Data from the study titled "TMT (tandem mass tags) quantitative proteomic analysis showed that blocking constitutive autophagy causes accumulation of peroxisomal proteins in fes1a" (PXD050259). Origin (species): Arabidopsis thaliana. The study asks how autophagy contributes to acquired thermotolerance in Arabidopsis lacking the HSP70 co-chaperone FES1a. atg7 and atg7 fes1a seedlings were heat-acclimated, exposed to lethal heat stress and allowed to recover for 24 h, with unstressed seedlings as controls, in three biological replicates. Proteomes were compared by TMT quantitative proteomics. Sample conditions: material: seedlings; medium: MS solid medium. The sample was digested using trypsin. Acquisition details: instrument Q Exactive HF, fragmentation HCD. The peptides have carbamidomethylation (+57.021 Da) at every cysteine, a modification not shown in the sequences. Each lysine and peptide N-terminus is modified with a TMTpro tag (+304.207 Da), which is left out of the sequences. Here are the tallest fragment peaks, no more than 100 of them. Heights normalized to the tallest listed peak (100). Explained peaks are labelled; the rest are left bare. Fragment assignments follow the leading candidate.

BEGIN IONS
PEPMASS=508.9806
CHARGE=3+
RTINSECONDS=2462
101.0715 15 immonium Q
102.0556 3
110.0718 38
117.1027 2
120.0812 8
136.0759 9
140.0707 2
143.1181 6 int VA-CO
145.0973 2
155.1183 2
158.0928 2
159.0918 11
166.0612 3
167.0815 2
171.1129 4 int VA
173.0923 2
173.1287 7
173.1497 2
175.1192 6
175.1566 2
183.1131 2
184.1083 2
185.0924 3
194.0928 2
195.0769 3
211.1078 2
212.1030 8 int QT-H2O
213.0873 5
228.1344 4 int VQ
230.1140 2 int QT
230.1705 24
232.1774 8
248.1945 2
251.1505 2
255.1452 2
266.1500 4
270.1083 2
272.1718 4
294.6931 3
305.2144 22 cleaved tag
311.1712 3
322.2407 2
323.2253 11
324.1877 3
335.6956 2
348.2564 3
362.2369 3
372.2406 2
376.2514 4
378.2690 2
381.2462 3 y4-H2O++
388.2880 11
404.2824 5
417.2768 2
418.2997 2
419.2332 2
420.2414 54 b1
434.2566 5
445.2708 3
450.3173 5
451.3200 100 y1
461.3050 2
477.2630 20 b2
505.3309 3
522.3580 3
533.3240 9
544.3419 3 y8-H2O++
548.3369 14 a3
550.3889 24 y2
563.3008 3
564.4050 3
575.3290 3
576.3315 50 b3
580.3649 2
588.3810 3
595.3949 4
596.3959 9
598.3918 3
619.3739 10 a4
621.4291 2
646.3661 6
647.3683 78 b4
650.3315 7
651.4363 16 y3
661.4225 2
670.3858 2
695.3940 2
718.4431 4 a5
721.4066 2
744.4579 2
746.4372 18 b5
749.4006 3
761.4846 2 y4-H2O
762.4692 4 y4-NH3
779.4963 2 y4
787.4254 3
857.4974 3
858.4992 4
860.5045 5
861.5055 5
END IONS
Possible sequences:
* N[+0.9840]GVAVQTVK | 0.99
Modifications: deamidation on N1; Error: +2.1 ppm; Share of listed intensity explained: 58%; Bonds covered: 8 of 8; Measured neutral mass: 1523.920 Da